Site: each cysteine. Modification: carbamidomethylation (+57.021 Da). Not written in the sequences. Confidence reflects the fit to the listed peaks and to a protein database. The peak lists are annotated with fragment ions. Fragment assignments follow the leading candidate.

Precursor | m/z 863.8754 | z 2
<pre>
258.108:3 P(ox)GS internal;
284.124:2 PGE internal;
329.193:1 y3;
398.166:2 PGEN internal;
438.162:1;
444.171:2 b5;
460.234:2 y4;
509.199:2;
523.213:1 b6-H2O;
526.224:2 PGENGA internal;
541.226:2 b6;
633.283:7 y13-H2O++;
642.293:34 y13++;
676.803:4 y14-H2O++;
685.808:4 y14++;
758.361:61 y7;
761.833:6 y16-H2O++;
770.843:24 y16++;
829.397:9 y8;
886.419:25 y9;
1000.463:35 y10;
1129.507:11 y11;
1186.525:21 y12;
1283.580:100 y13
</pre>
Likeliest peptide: GEP(ox)GSPGENGAP(ox)GQMGPR
Estimated confidence: 65%

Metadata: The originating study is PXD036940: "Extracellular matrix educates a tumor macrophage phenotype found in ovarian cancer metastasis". The biological material was derived from Homo sapiens. Conditions of this sample: clinical group: ovarian cancer metastasis; extract: ECM enrichment, urea solubilization, trypsin digest. Proteins were proteolysed with trypsin. Instrument: Q Exactive.